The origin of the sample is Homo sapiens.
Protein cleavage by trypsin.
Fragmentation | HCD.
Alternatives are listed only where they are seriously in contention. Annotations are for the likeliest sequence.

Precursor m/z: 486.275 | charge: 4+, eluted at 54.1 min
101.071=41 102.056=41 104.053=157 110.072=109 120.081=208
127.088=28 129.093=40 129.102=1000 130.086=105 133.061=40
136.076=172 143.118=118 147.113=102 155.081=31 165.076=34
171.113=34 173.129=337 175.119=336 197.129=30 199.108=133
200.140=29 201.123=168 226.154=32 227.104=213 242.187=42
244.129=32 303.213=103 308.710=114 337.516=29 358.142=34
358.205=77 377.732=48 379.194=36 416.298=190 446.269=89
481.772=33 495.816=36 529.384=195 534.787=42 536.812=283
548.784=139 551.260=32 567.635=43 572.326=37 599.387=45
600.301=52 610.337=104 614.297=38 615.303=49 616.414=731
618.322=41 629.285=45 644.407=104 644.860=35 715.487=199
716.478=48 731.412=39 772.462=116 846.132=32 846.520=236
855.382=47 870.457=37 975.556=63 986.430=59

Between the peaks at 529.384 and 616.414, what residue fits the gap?
It works out to 87.030, which fits serine (S) (residue mass 87.032).

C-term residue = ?
It is arginine (R).

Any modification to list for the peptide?
Modifications to report: none.

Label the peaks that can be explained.
175.119 = y1 | 303.213 = y2 | 416.298 = y3 | 529.384 = y4 | 616.414 = y5 | 308.710 = y5^2 | 715.487 = y6 | 846.520 = y7 | 975.556 = y8 | 536.812 = y9^2 | 358.205 = y9^3 | 572.326 = y10^2 | 567.635 = y15^3 | 610.337 = y16^3 | 242.187 = b2 | 600.301 = b5 | 870.457 = b8 | 548.784 = b10^2 | 614.297 = b11^2 | 200.140 = y3-NH3^2 | 599.387 = y5-NH3 | 481.772 = parent-H2O^4 | 173.129 = int. SL-CO | 199.108 = int. PE-CO | 201.123 = int. SL | 227.104 = int. PE | 244.129 = int. KD | 358.142 = int. PEM | 101.071 = Imm-Q | 102.056 = Imm-E | 104.053 = Imm-M

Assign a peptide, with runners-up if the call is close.
LKDQDKAAPEMVSLLKR (0.99)

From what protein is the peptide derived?
Glutaryl-CoA dehydrogenase, mitochondrial (GCDH, Q92947), residues 356 to 372.

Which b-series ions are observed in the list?
b2, b5, b8, b10 and b11.

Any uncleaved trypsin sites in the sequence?
The chain stayed uncut after K2, K6 and K16, which makes 3.

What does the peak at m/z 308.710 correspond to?
Peak m/z 308.710 -> y5^2: the last 5 residues (SLLKR), charge 2+.